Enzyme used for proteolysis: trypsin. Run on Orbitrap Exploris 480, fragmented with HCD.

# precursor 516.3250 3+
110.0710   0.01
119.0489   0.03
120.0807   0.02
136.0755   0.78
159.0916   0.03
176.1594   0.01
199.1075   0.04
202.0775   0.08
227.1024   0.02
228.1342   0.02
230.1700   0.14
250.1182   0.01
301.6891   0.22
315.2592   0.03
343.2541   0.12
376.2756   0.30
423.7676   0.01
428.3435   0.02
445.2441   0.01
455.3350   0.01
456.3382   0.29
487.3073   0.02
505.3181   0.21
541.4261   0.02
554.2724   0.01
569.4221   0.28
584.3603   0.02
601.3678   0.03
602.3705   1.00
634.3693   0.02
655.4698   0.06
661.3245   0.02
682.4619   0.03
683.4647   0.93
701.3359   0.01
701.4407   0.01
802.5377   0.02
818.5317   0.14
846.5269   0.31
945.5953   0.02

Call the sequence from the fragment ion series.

Precursor at m/z 516.3250 and 3+, hence neutral mass 1545.953 Da.

Here is the y series, read from the C-terminus and starting from water plus a proton (19.018):
y1 376.2756: +357.2578 = K(+229.16)
y2 505.3181: +129.0425 = E
y3 602.3705: +97.0524 = P
y4 701.4407: +99.0702 = V
Last y -> MH+ (whole peptide): 845.52 = a gap, left open

From the N-terminus, the b series, with one proton (1.007) as its origin:
b1 343.2541: +342.2468 = L/I with the terminal +229.16
b2 456.3382: +113.0841 = L/I
b3 569.4221: +113.0839 = L/I
b4 683.4647: +114.0426 = N
b5 846.5269: +163.0622 = Y
b6 945.5953: +99.0684 = V
What remains between the final b ion and the whole peptide (MH+, less water)? 583.35 = a gap, left open

The peptide that matches is [TMT6plex]-IIINYVPEK[TMT6plex], with a calculated mass of 1545.954 Da. The mass differences alone cannot distinguish L from I.

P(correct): 0.99
Fragment ions: 376.2756: y1+, 505.3181: y2+, 602.3705: y3+, 301.6891: y3++, 701.4407: y4+, 343.2541: b1+, 456.3382: b2+, 569.4221: b3+, 683.4647: b4+, 846.5269: b5+, 945.5953: b6+, 487.3073: y2-H2O+, 584.3603: y3-H2O+, 315.2592: a1+, 428.3435: a2+, 541.4261: a3+, 655.4698: a4+, 818.5317: a5+, 199.1075: int(PE-CO), 227.1024: int(PE), 228.1342: int(IN), 136.0755: immonium Y, 230.1700: whole tag